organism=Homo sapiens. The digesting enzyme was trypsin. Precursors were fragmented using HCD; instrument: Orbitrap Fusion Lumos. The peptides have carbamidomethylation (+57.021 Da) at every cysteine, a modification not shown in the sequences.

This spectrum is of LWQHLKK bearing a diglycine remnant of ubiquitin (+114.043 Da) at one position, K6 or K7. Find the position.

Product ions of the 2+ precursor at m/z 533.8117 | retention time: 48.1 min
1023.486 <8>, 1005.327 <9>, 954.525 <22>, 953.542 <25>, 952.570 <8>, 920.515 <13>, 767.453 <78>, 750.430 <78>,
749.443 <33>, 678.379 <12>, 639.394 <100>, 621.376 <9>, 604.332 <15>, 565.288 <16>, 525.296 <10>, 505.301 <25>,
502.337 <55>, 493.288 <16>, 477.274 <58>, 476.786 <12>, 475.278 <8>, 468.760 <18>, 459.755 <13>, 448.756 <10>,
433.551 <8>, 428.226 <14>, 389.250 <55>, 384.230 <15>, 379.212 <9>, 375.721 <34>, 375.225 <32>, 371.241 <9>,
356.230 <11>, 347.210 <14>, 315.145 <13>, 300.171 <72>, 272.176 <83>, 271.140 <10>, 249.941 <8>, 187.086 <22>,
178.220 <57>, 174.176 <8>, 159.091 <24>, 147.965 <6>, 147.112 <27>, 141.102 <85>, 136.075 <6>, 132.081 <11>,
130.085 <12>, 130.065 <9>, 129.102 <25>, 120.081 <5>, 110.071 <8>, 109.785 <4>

Supporting ion data: y1 at 147.112 and b6 at 920.515. Fit: K6, not K7. The site is K6, and the peptide is written LWQHLK(gg)K.

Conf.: 0.99
Assigned peaks: 110.071 -> Imm-H; 129.102 -> y1-H2O; 130.085 -> y1-NH3; 147.112 -> y1; 159.091 -> Imm-W; 272.176 -> a2; 300.171 -> b2; 315.145 -> int WQ; 356.230 -> int LK(gg); 371.241 -> y2-H2O; 375.721 -> y5-NH3++; 379.212 -> int QHL; 384.230 -> y5++; 389.250 -> y2; 428.226 -> b3; 468.760 -> y6-NH3++; 477.274 -> y6++; 493.288 -> int HLK(gg); 502.337 -> y3; 525.296 -> parent-NH3++; 565.288 -> b4; 639.394 -> y4; 678.379 -> b5; 750.430 -> y5-NH3; 767.453 -> y5; 920.515 -> b6; 953.542 -> y6